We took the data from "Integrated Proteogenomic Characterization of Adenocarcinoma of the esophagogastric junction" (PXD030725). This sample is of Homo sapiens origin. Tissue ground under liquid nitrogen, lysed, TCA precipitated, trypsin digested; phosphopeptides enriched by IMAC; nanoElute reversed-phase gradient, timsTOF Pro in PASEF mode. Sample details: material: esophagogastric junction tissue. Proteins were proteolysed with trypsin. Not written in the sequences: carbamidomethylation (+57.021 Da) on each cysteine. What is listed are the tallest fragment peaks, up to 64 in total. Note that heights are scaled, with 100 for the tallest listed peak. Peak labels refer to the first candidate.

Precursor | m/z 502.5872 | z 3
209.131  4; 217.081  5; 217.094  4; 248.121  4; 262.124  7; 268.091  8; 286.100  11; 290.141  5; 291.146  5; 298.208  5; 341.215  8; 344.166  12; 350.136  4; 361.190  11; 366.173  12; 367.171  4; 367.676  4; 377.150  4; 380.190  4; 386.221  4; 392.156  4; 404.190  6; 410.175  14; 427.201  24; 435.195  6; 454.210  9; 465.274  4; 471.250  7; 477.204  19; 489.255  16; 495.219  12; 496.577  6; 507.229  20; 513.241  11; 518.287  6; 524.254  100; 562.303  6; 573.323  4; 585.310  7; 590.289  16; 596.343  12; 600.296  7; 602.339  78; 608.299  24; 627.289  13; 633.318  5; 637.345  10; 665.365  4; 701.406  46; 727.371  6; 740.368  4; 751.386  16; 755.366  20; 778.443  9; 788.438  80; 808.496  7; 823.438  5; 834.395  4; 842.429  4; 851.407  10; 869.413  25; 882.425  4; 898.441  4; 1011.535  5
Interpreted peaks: 290.14 y2 +DR, 427.20 y3 +H, 524.25 y4 +P, 637.35 y5 +L, 751.39 y6 +N, 898.44 y7 +F, 1011.54 y8 +L, 380.19 b3 +ELH, 495.22 b4 +D, 608.30 b5 +L, 755.37 b6 +F, 869.41 b7 +N, 410.18 y3-NH3, 507.23 y4-NH3, 367.68 y6-NH3^2+, 477.20 b4-H2O, 590.29 b5-H2O, 851.41 b7-H2O, 600.30 b10-NH3^2+, 727.37 a6, 496.58 p-H2O^3+, 366.17 internal LHD, 513.24 internal HDLF
Matches:
1. ELHDLFNLPHDR 0.99
PTMs: none; Calculated mass: 1504.7423 Da; Error: -1.7 ppm; Bond coverage: 8 of 11; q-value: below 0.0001; Taxon: Homo sapiens; Precursor neutral mass: 1504.740 Da; Order not fixed by the main ion series: E1-H3, D11-R12